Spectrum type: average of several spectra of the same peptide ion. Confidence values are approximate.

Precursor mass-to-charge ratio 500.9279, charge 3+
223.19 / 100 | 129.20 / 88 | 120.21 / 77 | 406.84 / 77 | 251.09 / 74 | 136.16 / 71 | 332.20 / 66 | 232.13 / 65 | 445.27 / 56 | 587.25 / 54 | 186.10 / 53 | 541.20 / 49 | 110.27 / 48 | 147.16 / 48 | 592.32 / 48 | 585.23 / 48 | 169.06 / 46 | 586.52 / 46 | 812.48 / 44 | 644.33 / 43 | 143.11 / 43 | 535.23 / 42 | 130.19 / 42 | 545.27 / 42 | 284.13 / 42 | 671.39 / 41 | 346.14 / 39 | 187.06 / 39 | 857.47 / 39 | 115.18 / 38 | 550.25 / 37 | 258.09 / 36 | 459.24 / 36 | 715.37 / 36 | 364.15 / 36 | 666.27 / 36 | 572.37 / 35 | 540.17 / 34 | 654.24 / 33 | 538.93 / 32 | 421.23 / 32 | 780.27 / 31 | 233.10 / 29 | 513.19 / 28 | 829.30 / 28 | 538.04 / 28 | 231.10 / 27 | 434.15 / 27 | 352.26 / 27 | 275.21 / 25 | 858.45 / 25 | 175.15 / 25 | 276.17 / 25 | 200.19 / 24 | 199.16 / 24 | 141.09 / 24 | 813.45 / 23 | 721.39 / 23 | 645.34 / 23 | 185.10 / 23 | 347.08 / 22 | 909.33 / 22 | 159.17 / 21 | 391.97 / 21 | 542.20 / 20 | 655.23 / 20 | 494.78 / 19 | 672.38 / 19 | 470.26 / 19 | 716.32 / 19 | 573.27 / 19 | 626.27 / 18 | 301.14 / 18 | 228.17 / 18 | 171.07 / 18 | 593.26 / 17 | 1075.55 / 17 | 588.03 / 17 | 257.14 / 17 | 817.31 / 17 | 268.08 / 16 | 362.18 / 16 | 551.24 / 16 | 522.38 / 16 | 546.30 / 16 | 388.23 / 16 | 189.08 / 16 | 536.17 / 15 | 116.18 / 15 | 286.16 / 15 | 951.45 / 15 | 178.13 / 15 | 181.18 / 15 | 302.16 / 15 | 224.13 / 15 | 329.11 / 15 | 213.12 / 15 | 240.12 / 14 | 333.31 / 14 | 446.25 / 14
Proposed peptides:
- HIIGEN(deam)DEFIGKK 99%
Modified residues: deamidation on N6; Molecular formula: C67H105N17O22; Theoretical neutral mass: 1499.7620 Da; Matched intensity: 29%; Backbone bonds with an ion: 10 of 12
Ions assigned: 147.16 (y1); 275.21 (y2); 332.20 (y3); 445.27 (y4); 592.32 (y5); 721.39 (y6); 951.45 (y8); 541.20 (y9++); 626.27 (y11++); 251.09 (b2); 364.15 (b3); 421.23 (b4); 550.25 (b5); 780.27 (b7); 909.33 (b8); 585.23 (b10++); 257.14 (y2-H2O); 346.14 (b3-H2O); 223.19 (a2 or y4++); 120.21 (Imm-F); 446.25 (y4 isotope); 551.24 (b5 isotope); 593.26 (y5 isotope)

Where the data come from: Source species: Zea mays. Fragmentation was carried out by HCD. Fragments were measured at unit resolution, so match them within 0.5 m/z.